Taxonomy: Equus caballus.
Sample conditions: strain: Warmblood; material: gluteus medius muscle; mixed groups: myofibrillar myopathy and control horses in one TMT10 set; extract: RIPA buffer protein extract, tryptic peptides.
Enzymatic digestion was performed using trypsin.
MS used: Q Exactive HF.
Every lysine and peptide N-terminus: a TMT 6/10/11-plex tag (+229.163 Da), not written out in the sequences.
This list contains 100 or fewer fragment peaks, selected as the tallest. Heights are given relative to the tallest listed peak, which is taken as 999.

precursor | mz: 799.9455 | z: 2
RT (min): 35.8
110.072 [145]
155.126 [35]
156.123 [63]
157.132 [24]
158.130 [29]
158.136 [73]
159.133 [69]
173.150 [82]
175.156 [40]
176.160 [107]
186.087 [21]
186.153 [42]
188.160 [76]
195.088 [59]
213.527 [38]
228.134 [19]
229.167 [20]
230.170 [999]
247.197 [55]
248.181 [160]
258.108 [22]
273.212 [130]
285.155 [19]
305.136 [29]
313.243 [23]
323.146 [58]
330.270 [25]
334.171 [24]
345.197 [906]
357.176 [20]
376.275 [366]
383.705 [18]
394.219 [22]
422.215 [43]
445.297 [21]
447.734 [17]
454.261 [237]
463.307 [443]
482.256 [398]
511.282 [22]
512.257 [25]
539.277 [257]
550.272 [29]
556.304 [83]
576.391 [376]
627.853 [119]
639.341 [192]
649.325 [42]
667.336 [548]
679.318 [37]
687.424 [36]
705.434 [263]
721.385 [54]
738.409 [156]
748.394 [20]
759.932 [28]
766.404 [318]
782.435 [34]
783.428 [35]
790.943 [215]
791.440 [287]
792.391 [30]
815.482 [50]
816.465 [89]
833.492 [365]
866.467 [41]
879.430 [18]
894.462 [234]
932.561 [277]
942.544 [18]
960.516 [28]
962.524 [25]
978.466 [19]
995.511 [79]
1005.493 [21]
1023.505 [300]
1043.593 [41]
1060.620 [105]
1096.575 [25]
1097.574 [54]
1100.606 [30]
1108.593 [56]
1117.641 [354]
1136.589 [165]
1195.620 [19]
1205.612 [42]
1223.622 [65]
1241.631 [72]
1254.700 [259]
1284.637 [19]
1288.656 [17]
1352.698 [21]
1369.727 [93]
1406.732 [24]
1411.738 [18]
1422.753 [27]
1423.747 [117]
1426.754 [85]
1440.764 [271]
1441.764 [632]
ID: DHGQVQELSK
Confidence: 99%
Also possible: none
Chemical formula: C63[13C]8H117N17[15N]2O22
Precursor error: -4.1 ppm
Bonds covered: 9 of 9
Protein match: Protein phosphatase 1 regulatory subunit 3A (PPP1R3A, A0A5F5Q4B8)
Protein's organism: Equus caballus
Fragment matches: y1 (376.275), y2 (463.307), y3 (576.391), y4 (705.434), y5 (833.492), y6 (932.561), y7 (1060.620), y8 (1117.641), y9 (1254.700), y9^2+ (627.853), b1 (345.197), b2 (482.256), b3 (539.277), b4 (667.336), b5 (766.404), b5^2+ (383.705), b6 (894.462), b6^2+ (447.734), b7 (1023.505), b7^2+ (512.257), b8 (1136.589), b9 (1223.622), y2-H2O (445.297), y4-H2O (687.424), y5-H2O (815.482), y5-NH3 (816.465), y7-NH3 (1043.593), y8-NH3 (1100.606), b4-H2O (649.325), b5-H2O (748.394), b7-H2O (1005.493), b9-H2O (1205.612), a2 (454.261), a3 (511.282), a4 (639.341), a5 (738.409), a6 (866.467), a7 (995.511), a8 (1108.593), a9 (1195.620), precursor-H2O^2+ (790.943), precursor-NH3^2+ (791.440), int(GQ) (186.087), int(HG) (195.088), int(QV) (228.134), int(QE) (258.108), int(GQV) (285.155), int(HGQ) (323.146), int(VQE) (357.176), int(HGQV) (422.215), Imm-H (110.072), whole tag (230.170)